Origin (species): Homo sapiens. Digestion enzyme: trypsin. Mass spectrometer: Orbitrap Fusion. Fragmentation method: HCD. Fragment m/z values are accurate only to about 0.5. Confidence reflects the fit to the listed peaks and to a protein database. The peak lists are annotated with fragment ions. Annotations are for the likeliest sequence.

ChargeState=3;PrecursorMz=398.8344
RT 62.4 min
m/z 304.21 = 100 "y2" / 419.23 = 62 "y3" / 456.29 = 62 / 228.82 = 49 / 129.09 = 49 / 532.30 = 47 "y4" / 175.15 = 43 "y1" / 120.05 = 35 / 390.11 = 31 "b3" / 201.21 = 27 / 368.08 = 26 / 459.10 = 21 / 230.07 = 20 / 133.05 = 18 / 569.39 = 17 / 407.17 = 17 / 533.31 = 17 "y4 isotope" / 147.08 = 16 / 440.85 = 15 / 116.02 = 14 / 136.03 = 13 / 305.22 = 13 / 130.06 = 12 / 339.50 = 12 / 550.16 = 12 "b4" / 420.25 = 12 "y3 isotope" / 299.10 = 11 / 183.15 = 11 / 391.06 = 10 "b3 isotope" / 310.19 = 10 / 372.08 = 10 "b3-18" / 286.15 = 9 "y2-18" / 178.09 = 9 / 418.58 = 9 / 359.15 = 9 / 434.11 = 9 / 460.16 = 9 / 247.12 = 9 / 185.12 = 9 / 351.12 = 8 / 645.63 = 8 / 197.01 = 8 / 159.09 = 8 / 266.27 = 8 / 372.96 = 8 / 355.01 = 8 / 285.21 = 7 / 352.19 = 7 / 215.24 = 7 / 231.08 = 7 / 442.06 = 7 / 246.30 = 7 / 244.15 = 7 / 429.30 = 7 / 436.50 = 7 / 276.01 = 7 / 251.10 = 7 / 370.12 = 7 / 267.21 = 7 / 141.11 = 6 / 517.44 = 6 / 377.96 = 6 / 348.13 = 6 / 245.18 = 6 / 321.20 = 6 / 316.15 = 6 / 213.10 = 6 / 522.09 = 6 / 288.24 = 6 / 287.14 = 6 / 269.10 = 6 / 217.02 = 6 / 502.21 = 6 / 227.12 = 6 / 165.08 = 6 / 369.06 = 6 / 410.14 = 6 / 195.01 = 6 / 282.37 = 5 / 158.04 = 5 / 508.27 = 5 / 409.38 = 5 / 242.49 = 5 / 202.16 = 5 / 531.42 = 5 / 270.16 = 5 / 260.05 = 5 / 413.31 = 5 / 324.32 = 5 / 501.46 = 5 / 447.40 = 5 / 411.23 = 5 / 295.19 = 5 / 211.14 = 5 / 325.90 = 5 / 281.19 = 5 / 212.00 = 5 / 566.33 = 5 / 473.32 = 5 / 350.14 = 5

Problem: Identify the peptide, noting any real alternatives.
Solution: DNC(+57.02)C(+57.02)ILDER (99%)

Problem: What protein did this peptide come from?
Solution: Fibrinogen gamma chain (FGG, P02679), residues 32 to 40.

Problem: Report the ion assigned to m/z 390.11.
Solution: At m/z 390.11 the ion is b3, which denotes the first 3 residues (DNC), charge 1+.